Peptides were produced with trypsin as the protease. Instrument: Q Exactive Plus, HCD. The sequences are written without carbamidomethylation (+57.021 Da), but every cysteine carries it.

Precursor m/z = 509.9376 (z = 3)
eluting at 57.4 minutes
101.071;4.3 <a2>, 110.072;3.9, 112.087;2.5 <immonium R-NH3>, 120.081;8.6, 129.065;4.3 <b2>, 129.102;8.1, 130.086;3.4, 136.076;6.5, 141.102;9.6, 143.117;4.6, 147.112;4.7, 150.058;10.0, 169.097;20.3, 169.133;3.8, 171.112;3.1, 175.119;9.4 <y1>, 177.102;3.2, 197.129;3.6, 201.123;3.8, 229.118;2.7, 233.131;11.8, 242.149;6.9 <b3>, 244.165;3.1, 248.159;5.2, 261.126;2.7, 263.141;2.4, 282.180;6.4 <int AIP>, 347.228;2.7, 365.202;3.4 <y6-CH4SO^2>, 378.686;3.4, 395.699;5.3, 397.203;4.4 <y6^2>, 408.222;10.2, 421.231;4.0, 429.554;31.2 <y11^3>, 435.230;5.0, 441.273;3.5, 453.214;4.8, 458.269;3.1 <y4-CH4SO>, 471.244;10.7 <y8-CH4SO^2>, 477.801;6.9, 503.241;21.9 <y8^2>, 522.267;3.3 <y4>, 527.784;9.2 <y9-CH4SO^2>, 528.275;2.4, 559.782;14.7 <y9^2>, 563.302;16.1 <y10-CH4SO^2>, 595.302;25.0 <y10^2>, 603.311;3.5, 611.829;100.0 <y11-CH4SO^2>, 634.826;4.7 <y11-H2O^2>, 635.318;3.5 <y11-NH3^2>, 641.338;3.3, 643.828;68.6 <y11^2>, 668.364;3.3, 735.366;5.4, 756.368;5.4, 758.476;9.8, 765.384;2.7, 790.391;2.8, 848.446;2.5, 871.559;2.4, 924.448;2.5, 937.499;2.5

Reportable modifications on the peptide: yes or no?
Yes, it bears oxidation on M13.

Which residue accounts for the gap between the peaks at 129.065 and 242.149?
The spacing of 113.084 matches leucine or isoleucine (L/I), whose residue mass is 113.084.

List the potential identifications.
* GAIPALPDRDTVM(ox)R (0.99)